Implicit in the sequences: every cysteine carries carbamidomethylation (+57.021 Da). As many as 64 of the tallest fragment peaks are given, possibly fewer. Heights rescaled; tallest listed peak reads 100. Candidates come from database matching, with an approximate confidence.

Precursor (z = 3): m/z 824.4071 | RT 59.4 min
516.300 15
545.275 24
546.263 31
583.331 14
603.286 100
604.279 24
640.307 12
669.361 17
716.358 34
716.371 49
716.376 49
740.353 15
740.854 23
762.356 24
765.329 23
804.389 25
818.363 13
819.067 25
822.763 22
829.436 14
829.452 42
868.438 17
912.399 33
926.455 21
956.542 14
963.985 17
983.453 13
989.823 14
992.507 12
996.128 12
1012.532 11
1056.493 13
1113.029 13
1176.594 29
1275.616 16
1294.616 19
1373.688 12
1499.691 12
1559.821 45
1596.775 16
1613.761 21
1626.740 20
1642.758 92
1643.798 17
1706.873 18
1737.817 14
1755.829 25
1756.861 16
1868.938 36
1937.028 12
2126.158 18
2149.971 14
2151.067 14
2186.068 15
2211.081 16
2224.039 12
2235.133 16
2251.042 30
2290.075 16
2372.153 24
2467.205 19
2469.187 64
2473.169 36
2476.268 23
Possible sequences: {"M(ox)KDPNYFPATIANYILGGGGEAR": 0.90}
Modifications: oxidation on M1; Formula: C110H167N29O34S; Error: +1.8 ppm; Share of listed intensity explained: 41%; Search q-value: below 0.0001; Order taken from the database: M1-Y6, P8-I11, A12-N13, G18-R23
Ion assignments:
516.300 15 unknown
545.275 24 y11-17^2+
546.263 31 y6
583.331 14 unknown
603.286 100 y7
604.279 24 unknown
640.307 12 unknown
669.361 17 unknown
716.358 34 unknown
716.371 49 y8
716.376 49 unknown
740.353 15 b13^2+
740.854 23 b13^2+ isotope
762.356 24 unknown
765.329 23 b6
804.389 25 unknown
818.363 13 unknown
819.067 25 unknown
822.763 22 unknown
829.436 14 unknown
829.452 42 y9
868.438 17 unknown
912.399 33 b7
926.455 21 b16-17^2+
956.542 14 unknown
963.985 17 unknown
983.453 13 unknown
989.823 14 unknown
992.507 12 y10
996.128 12 unknown
1012.532 11 unknown
1056.493 13 unknown
1113.029 13 unknown
1176.594 29 unknown
1275.616 16 unknown
1294.616 19 b11
1373.688 12 unknown
1499.691 12 unknown
1559.821 45 y16
1596.775 16 unknown
1613.761 21 unknown
1626.740 20 unknown
1642.758 92 b14
1643.798 17 unknown
1706.873 18 y17
1737.817 14 b15-18
1755.829 25 b15
1756.861 16 unknown
1868.938 36 b16
1937.028 12 unknown
2126.158 18 unknown
2149.971 14 unknown
2151.067 14 unknown
2186.068 15 unknown
2211.081 16 unknown
2224.039 12 unknown
2235.133 16 unknown
2251.042 30 unknown
2290.075 16 unknown
2372.153 24 unknown
2467.205 19 unknown
2469.187 64 unknown
2473.169 36 unknown
2476.268 23 unknown

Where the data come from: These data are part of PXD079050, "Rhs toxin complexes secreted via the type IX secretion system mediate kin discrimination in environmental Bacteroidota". Species sampled: Chryseobacterium nematophagum. Sample conditions: material: culture supernatant (secreted proteins); time: overnight culture; extract: TCA precipitation. Protease: trypsin. The data come from timsTOF HT.